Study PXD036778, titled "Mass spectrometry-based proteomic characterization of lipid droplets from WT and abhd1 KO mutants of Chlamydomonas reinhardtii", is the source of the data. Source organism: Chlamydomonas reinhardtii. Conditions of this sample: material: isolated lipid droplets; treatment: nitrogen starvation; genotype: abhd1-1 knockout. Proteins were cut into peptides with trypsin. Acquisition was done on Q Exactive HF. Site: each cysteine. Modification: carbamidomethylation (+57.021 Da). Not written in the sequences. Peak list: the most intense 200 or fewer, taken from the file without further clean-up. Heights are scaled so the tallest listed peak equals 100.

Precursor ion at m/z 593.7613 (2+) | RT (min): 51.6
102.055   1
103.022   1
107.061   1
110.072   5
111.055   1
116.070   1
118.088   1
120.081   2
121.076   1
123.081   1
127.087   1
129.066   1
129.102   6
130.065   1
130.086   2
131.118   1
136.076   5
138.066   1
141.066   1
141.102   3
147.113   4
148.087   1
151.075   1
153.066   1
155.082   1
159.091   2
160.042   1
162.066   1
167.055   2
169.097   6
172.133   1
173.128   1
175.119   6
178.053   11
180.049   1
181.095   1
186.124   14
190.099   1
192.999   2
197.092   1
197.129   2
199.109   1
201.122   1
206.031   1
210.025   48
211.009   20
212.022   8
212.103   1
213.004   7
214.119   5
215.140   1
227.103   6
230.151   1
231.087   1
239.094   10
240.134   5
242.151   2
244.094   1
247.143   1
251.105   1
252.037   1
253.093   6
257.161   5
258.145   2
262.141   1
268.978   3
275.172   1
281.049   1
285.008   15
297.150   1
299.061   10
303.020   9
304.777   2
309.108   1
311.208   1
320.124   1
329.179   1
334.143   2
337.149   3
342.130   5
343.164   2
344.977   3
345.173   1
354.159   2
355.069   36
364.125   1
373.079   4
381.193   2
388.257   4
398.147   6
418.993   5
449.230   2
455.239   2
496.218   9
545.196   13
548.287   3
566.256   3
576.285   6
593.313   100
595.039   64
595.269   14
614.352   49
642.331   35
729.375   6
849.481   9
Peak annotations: {"102.055": "immonium E", "110.072": "immonium H", "129.102": "y1-H2O", "130.086": "y1-NH3", "136.076": "immonium Y", "147.113": "y1", "159.091": "immonium W", "253.093": "b2", "262.141": "y2", "398.147": "b3-H2O", "545.196": "b4", "642.331": "y5"}
Interpretation: HDYEPPWDK
Confidence: strong, 95%
Monoisotopic mass: 1185.5091 Da | Cleavages seen: 4 of 8 | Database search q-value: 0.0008 | Taxon: Chlamydomonas reinhardtii | Neutral mass: 1185.508 Da